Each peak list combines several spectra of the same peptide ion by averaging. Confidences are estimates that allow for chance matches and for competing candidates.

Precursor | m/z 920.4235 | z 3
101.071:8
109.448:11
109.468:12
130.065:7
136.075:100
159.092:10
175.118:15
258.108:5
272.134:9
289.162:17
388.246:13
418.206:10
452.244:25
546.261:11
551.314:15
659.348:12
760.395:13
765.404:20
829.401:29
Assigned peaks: y1 (175.118) | y2 (289.162) | y3 (418.206) | y4 (546.261) | y5 (659.348) | y6 (760.395) | b1 (452.244) | b2 (551.314) | b4 (829.401) | y2-NH3 (272.134) | b4-CH4SO (765.404) | internal QE (258.108) | Q immonium (101.071) | Y immonium (136.075) | W immonium (159.092)
Best hit: [+304.2054]-M[+15.9949]VYDYYASGAEDQWTLQENR - 90%
Matched intensity: 88%

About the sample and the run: Sample: Arabidopsis thaliana. Ion dissociation was performed by HCD.